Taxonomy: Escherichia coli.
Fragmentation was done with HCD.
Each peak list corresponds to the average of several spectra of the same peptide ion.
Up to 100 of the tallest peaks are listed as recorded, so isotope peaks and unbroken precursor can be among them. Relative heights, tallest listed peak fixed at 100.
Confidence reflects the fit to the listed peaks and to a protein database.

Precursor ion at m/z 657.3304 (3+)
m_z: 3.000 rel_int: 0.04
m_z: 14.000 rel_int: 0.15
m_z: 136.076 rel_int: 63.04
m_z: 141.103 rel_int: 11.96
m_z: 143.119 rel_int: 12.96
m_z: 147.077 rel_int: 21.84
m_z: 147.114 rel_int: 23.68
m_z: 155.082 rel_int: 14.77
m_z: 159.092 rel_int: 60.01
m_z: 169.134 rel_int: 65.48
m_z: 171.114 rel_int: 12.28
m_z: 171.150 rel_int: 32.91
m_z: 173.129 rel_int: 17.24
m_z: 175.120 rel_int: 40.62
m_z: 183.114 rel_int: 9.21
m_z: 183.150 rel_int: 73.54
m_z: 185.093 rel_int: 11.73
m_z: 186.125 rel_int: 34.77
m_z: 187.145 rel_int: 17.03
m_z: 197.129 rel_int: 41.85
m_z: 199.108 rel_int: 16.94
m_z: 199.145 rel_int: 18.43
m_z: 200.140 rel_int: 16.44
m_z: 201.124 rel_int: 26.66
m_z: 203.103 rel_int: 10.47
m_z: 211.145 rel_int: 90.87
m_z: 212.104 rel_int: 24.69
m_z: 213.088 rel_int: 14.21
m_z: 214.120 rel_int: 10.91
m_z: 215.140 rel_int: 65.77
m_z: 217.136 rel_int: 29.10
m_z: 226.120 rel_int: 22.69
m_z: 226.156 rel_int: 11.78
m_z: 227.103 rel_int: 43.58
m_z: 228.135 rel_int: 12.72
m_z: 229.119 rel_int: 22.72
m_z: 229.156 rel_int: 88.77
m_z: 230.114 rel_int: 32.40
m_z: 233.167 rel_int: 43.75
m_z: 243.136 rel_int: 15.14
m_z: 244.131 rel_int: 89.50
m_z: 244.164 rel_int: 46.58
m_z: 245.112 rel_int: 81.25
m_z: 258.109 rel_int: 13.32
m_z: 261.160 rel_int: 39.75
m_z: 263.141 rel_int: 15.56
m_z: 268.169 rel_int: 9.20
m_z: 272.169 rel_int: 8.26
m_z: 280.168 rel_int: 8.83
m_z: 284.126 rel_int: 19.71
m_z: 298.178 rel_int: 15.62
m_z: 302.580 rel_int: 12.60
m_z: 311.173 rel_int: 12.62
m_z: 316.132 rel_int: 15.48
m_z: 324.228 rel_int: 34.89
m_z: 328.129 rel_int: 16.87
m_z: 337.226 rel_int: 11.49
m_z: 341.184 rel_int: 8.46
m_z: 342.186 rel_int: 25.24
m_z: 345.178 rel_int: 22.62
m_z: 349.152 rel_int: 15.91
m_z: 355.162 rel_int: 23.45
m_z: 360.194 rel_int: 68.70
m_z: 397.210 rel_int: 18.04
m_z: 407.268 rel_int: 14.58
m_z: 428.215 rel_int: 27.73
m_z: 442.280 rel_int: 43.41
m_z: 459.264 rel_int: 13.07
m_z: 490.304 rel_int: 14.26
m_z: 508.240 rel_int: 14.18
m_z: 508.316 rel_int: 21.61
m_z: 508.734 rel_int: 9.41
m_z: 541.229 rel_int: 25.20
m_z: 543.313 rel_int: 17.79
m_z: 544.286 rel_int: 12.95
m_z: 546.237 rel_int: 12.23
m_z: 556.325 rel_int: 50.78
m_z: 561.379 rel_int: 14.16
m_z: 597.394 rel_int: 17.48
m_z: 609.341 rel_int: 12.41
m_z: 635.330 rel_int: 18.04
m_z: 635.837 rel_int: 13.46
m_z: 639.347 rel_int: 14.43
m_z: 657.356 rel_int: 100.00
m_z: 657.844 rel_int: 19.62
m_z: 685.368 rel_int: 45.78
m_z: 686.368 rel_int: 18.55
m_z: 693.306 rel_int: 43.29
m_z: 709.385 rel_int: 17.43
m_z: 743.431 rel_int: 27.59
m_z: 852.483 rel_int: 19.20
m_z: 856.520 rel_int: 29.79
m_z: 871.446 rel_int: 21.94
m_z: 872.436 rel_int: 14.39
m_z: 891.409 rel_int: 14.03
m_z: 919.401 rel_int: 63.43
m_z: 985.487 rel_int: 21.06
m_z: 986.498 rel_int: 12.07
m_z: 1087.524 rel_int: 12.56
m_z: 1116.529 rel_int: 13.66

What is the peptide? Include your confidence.
* LFAPEQADLNWENPAVR [confident]

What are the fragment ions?
159.09 is imm. W, 175.12 is y1, 233.17 is a2, 261.16 is b2, 442.28 is y4, 556.33 is y5, 685.37 is y6, 686.37 is y6 iso1, 871.45 is y7, 872.44 is y7 iso1, 985.49 is prec++

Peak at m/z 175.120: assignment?
The peak at m/z 175.120 is assigned to y1, which represents the last residue (R), charge 1+.

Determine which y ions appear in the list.
y1, y4, y5, y6 and y7.

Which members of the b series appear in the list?
b2.

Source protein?
Trehalose-6-phosphate hydrolase (treC, P28904), residues 163 to 179.